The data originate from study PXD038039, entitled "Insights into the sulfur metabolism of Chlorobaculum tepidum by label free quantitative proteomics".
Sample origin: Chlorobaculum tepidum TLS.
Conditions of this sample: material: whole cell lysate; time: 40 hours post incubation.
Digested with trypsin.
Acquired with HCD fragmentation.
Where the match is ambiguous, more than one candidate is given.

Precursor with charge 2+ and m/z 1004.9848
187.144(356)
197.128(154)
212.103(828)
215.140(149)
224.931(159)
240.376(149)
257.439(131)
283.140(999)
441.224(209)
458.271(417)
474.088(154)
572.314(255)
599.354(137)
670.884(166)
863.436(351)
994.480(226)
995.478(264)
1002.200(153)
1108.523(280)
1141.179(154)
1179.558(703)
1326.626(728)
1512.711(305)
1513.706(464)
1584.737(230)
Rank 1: TLPNAWFANMYQNPVSR - high
Modified residues: none
Formula: C91H133N25O25S
Precursor error: -3.7 ppm
Backbone bonds with an ion: 9 of 16
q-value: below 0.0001
Protein match: Cysteine synthase/cystathionine beta-synthase family protein (CT1921, Q8KB68)
Order not shown by the fragments: T1-L2, P3-A5, Y11-Q12, P14-R17
Ion assignments: 187.144 is a2, 197.128 is b2-H2O, 212.103 is int(PN), 215.140 is b2, 283.140 is int(PNA), 458.271 is y4, 572.314 is y5, 863.436 is y7, 994.480 is y8, 995.478 is y8 M+1, 1108.523 is y9, 1179.558 is y10, 1326.626 is y11, 1512.711 is y12, 1513.706 is y12 M+1